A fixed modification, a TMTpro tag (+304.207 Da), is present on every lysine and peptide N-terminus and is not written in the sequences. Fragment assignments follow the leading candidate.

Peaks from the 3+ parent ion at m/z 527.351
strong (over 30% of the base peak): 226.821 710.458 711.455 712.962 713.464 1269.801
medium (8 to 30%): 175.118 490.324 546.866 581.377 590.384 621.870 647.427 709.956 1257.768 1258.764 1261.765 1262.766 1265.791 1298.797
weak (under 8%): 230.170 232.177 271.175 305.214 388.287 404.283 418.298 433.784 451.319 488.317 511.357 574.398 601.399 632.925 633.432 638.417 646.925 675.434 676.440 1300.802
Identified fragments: y1 +R = 175.12 | y4 +SLL = 488.32 | y5 +L = 601.40 | b2^2 +EK = 433.78 | b3^2 +L = 490.32 | b4^2 +L = 546.87 | b5^2 +S = 590.38 | b6^2 +L = 646.93 | y2-17 = 271.18 | b5-18^2 = 581.38 | b6-17^2 = 638.42 | whole tag = 305.21 | b6^2 isotope = 647.43
Peptide matches:
* EKLLSLLR - 99%
Mods: only the fixed ones | Chemical formula: C60[13C]14H132N14[15N]4O18 | Matched intensity: 18% | Bond coverage: 6 of 7 | Measured neutral mass: 1579.031 Da | Residues the ladder does not order: E1-K2

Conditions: Proteins were digested with trypsin. The instrument used was Orbitrap Fusion Lumos.